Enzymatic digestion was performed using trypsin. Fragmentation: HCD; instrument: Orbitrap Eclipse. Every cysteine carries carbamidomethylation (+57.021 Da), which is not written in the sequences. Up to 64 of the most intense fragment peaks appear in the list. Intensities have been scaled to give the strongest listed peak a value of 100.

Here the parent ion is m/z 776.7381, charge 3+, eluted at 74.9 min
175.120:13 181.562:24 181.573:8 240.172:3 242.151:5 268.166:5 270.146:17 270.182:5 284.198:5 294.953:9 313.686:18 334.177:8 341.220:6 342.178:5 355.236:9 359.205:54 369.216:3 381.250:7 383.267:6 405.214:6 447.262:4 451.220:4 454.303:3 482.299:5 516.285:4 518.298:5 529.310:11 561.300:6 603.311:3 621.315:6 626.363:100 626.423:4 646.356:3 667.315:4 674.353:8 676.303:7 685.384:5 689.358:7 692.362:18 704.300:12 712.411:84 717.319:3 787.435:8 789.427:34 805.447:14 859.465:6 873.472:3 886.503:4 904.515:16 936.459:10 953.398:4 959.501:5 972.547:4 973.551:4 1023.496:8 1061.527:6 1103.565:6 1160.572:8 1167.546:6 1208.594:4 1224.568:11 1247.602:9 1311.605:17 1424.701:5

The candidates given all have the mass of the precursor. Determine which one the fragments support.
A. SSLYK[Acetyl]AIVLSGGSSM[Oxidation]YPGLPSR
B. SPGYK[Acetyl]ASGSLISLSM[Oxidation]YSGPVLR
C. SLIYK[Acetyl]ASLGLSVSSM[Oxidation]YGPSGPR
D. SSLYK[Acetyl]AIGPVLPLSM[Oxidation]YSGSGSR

SSLYK[Acetyl]AIVLSGGSSM[Oxidation]YPGLPSR, candidate A. Matching the b and y ions to the spectrum gives 15 for A, 2 for B, 2 for C and 6 for D.

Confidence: very high, 99%
Peak assignments: 175.12 = y1, 242.15 = int(K[Acetyl]A), 268.17 = int(PGL), 270.15 = b3-H2O, 284.20 = int(AIV), 313.69 = y6++, 334.18 = int(YK[Acetyl]), 342.18 = y3-NH3, 355.24 = int(K[Acetyl]AI), 359.21 = y3, 405.21 = int(YK[Acetyl]A), 447.26 = int(LYK[Acetyl]), 451.22 = b4, 454.30 = int(K[Acetyl]AIV), 518.30 = int(LYK[Acetyl]A), 529.31 = y5, 603.31 = b5-H2O, 626.36 = y6, 674.35 = b6-H2O, 692.36 = b6, 787.44 = b7-H2O, 789.43 = y7, 805.45 = b7, 886.50 = b8-H2O, 904.52 = b8, 936.46 = y8, 959.50 = y9-CH4SO, 1023.50 = y9, 1160.57 = y12-CH4SO, 1167.55 = y11, 1224.57 = y12, 1247.60 = y13-CH4SO, 1311.61 = y13